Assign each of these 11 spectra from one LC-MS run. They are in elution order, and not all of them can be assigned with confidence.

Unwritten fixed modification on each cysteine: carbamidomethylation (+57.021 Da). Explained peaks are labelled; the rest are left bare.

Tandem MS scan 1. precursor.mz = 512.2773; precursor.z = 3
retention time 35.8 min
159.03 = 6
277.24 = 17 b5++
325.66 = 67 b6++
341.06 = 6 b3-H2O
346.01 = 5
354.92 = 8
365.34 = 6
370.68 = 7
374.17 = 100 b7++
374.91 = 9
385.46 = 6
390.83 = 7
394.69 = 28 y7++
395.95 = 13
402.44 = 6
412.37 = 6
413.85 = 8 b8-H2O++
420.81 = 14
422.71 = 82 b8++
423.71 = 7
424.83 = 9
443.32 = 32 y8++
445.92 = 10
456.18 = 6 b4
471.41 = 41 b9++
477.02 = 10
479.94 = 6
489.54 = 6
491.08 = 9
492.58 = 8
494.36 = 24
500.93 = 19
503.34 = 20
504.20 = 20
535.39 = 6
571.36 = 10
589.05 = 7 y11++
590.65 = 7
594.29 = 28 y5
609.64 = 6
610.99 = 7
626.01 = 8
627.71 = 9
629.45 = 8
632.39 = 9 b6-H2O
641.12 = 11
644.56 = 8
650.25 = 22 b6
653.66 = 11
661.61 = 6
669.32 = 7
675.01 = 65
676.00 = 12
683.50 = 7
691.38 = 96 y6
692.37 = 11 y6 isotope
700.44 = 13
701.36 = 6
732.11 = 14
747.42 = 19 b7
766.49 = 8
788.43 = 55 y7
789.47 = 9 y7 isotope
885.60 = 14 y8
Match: SRDPPPPPPPPPQR (almost certain, 99%)
PTMs: none
Theoretical neutral mass: 1533.8052 Da

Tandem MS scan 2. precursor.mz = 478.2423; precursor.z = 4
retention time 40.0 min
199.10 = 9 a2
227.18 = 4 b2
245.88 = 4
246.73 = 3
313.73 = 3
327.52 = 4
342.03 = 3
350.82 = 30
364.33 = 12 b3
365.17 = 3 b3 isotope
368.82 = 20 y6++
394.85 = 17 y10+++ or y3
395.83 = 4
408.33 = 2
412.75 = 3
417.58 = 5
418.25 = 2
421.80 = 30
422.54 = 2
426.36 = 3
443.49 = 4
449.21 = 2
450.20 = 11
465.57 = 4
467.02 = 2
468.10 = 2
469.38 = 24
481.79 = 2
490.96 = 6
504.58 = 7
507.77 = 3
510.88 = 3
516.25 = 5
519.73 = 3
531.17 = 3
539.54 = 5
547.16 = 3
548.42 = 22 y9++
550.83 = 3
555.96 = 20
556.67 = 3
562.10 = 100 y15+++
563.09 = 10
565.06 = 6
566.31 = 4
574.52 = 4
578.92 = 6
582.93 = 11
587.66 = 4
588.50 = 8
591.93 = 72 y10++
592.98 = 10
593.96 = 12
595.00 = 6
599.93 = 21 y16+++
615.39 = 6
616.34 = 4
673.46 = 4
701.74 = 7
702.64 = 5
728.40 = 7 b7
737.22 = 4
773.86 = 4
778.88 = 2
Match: IIHGSGYSDEDKRGFTK (about even, 55%); alternatively IIHGSGYSDEDRKGFTK (less likely, 35%)
Another sequence also explains some of the peaks.

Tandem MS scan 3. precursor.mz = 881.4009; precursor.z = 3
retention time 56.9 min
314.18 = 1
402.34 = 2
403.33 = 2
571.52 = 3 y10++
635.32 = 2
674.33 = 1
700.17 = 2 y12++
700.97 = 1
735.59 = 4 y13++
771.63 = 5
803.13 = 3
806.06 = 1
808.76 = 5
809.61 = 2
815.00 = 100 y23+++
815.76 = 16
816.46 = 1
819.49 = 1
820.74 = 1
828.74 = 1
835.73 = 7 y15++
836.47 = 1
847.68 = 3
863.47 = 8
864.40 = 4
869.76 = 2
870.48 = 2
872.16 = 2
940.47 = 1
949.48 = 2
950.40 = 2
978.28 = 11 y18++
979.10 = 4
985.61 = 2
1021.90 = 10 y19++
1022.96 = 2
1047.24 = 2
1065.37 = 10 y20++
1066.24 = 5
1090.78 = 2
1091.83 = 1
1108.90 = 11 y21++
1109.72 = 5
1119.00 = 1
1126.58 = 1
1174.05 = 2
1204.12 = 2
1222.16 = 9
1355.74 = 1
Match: EAPESSSGEVEAAEQRPGPVEDSER (almost certain, 99%)
PTMs: none
Theoretical neutral mass: 2641.1740 Da

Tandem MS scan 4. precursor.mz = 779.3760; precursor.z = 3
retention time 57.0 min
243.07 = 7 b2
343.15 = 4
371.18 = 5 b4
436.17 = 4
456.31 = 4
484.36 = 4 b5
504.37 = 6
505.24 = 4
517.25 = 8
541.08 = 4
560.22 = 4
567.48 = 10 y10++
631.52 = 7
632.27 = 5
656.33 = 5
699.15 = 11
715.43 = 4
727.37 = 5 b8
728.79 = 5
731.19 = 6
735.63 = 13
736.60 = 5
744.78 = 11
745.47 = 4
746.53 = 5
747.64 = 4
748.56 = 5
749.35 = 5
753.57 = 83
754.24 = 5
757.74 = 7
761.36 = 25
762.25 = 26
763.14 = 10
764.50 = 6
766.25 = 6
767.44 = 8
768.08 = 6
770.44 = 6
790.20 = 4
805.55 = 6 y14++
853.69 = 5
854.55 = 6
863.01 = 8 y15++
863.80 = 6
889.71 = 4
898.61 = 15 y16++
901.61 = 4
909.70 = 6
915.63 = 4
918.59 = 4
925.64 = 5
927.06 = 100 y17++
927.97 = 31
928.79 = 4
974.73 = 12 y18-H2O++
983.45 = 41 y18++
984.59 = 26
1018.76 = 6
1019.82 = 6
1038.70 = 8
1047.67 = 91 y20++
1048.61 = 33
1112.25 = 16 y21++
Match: LEGALGADMTEDGDEKSVDKQK (highly likely, 90%)
PTMs: none
Theoretical neutral mass: 2335.0849 Da

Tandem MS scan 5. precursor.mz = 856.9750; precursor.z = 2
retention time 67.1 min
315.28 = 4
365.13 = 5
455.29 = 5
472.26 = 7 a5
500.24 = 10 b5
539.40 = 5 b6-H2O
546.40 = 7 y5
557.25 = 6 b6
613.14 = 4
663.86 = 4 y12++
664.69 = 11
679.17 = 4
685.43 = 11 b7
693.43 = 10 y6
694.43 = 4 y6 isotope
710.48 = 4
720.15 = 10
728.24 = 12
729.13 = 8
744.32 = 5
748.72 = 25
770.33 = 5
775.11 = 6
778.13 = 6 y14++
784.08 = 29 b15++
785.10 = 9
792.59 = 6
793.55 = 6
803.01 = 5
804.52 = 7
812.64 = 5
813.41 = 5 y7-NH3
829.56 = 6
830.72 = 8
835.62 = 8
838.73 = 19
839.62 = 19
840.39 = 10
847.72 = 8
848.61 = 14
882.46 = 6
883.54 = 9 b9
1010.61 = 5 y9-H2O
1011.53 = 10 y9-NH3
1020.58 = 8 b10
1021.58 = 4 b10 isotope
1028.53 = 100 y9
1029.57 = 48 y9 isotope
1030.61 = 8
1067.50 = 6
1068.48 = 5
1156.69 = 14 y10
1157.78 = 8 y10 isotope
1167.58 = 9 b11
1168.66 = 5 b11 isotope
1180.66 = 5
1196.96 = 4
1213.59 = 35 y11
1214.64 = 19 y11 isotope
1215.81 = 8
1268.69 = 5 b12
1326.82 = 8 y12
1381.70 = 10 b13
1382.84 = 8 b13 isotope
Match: TGVELGKPTHFTINAK (almost certain, 99%)
PTMs: none
Theoretical neutral mass: 1711.9257 Da

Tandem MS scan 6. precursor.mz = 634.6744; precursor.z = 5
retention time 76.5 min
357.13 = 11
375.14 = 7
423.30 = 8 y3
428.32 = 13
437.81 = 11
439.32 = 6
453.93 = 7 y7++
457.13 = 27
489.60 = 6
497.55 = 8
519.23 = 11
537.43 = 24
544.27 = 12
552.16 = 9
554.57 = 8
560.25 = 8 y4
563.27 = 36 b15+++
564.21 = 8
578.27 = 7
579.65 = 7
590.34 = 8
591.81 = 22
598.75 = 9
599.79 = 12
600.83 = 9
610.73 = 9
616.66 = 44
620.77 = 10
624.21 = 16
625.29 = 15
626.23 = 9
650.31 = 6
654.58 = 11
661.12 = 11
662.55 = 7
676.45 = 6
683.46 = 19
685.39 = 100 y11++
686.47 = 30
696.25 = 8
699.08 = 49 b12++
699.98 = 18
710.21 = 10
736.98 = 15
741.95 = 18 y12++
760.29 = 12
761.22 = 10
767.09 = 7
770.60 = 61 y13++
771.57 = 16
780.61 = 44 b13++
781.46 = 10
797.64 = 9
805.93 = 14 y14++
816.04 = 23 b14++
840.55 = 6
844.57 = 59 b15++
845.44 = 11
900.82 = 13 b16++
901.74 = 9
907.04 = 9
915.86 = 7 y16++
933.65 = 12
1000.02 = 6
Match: AHSVEECRCPIGYAGLSCESCDAHFTR (highly likely, 90%)
PTMs: only the fixed ones
Theoretical neutral mass: 3168.3270 Da

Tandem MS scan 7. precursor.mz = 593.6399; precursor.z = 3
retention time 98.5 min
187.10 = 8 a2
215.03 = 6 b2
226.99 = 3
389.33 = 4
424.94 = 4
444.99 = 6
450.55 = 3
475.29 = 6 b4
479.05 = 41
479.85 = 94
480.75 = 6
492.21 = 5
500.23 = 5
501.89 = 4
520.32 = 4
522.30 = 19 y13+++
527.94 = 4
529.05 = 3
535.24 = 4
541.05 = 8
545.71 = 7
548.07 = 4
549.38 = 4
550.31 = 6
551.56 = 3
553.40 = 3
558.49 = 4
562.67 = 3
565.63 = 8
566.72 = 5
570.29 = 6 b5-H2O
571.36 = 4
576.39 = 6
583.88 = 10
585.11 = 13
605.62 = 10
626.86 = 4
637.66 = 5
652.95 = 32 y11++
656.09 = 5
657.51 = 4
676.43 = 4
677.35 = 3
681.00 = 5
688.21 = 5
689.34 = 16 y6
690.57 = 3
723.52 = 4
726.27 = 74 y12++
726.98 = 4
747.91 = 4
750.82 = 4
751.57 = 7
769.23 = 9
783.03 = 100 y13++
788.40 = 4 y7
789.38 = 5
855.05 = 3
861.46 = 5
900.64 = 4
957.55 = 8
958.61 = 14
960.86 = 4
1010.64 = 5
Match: DVLFLKDCVGQEVEK (highly likely, 90%)
PTMs: only the fixed ones
Theoretical neutral mass: 1777.8920 Da

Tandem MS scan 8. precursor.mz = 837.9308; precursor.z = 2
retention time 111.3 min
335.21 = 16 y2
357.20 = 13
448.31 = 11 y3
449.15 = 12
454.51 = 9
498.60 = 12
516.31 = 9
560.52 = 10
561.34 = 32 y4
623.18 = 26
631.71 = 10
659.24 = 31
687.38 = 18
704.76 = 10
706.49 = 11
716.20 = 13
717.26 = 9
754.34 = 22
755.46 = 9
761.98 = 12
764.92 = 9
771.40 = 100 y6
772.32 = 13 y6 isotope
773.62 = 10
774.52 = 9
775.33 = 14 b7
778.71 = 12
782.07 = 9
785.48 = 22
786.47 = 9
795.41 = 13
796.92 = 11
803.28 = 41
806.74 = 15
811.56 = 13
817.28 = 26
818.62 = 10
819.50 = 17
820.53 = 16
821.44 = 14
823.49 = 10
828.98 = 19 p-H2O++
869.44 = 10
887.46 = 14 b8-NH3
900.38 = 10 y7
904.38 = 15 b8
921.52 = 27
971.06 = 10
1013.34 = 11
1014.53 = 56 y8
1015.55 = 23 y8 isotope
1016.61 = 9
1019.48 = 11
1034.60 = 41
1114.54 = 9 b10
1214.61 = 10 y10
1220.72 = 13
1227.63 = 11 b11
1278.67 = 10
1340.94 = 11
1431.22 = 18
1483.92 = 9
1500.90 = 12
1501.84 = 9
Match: LMTDSINEPILLCR (almost certain, 99%)
PTMs: only the fixed ones
Theoretical neutral mass: 1673.8481 Da

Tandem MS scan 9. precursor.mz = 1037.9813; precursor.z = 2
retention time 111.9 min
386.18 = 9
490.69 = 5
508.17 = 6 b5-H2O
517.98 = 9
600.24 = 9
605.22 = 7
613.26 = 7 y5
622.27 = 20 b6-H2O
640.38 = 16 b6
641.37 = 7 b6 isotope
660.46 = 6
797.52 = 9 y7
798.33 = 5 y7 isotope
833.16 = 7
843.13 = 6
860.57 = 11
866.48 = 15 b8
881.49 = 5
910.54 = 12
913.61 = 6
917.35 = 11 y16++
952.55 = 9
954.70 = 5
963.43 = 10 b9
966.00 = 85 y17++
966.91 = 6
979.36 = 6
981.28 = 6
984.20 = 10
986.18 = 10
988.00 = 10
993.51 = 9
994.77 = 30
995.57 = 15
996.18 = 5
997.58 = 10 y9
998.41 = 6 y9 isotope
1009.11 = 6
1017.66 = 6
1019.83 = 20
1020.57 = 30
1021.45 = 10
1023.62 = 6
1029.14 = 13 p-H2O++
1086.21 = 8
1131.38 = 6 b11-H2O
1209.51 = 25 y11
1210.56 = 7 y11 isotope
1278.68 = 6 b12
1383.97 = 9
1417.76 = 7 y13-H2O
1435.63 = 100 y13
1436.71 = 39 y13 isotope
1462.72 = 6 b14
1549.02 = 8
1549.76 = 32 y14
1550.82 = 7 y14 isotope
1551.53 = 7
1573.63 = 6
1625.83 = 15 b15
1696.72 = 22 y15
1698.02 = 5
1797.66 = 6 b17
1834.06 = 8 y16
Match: GSPHFNPEPDAEALYTAMK (almost certain, 99%)
PTMs: none
Theoretical neutral mass: 2073.9466 Da

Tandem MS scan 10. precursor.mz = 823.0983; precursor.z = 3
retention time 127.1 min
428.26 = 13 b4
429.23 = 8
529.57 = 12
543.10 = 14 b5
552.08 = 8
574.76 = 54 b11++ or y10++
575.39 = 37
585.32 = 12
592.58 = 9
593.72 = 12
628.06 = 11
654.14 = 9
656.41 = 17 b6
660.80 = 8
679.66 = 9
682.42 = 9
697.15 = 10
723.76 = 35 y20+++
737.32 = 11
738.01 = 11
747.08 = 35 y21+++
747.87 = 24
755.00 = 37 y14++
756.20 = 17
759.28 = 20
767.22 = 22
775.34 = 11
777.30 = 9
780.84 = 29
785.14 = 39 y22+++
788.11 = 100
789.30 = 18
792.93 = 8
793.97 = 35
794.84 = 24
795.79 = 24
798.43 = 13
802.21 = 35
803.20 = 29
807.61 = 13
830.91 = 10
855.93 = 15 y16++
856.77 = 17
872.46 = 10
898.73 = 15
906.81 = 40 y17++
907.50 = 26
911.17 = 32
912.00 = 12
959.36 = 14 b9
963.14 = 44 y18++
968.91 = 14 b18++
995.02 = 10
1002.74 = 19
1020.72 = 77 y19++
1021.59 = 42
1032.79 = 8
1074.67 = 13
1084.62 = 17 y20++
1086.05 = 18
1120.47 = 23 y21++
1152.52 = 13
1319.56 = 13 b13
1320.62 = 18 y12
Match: DLAKDITSDTSGDYRNALLSLAK (almost certain, 99%)
PTMs: none
Theoretical neutral mass: 2466.2602 Da

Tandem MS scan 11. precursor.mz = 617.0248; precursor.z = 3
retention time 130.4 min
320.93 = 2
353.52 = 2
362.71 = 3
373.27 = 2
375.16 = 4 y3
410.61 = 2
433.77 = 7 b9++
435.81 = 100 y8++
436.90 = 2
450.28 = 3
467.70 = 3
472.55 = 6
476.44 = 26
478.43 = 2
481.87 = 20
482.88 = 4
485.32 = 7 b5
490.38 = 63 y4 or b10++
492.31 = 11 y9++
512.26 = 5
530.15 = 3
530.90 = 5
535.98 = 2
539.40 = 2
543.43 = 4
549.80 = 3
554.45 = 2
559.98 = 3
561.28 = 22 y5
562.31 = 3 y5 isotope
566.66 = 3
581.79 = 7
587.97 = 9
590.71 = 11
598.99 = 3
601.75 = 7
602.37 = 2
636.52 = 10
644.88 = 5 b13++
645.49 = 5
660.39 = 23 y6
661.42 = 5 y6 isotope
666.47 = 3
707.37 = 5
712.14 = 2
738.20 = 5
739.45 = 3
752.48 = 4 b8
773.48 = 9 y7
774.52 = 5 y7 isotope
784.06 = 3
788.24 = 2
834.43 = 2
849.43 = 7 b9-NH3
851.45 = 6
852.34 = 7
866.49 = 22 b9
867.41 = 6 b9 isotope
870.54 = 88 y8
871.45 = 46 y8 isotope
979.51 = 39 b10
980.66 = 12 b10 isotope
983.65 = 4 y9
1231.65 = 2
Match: KEGGLGPLNIPLVADVTR (almost certain, 99%)
PTMs: none
Theoretical neutral mass: 1848.0469 Da

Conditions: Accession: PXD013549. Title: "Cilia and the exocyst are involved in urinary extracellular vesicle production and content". Taxonomy: Canis lupus familiaris. Conditions of this sample: strain: MDCK; material: extracellular vesicles from conditioned medium; medium: MEM with 5% exosome-depleted FBS; extract: ultracentrifugation pellet, tryptic digest. The proteins had been digested by trypsin. MS used: LTQ Orbitrap Elite. Fragment masses are of low resolution, good to about 0.5 m/z.